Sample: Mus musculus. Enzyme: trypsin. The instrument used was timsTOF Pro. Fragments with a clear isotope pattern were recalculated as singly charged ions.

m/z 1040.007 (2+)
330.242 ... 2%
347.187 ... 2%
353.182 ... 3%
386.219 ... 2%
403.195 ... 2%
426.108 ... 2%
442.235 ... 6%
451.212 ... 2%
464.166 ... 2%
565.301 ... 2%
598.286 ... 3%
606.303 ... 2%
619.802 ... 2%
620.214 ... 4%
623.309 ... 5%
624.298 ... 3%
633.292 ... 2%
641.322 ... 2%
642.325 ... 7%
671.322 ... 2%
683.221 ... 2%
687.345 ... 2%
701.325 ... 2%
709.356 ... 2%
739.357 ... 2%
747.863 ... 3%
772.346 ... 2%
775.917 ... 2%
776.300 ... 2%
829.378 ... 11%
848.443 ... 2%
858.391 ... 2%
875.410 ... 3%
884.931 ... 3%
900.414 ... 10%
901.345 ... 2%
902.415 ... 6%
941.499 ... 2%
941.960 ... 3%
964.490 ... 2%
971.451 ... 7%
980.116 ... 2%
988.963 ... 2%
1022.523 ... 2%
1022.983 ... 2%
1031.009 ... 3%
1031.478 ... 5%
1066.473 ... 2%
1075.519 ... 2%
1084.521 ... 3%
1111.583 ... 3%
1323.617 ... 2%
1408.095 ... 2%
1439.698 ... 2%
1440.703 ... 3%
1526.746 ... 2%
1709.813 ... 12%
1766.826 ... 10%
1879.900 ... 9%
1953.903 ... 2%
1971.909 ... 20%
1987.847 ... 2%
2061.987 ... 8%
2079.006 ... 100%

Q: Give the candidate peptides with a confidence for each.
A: AQLGPSSPEQLAAGAEEGGGPR (0.99)

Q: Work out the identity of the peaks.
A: 386.219 -> y4 | 701.325 -> y7 | 772.346 -> y8 | 829.378 -> y9 | 900.414 -> y10 | 971.451 -> y11 | 1084.521 -> y12 | 671.322 -> y14^2 | 1709.813 -> y18 | 1766.826 -> y19 | 1879.900 -> y20 | 641.322 -> b7 | 598.286 -> y13-NH3^2 | 1323.617 -> y14-H2O | 875.410 -> y19-NH3^2 | 353.182 -> b4-NH3 | 623.309 -> b7-H2O | 624.298 -> b7-NH3 | 1031.009 -> p-H2O^2 | 1031.478 -> p-NH3^2 | 2079.006 -> p

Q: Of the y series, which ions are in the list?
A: y4, y7, y8, y9, y10, y11, y12, y14, y18, y19 and y20.

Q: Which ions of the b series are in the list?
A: b7.

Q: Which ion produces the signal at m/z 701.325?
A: Identity of m/z 701.325: y7 - the last 7 residues (EEGGGPR), charge 1+.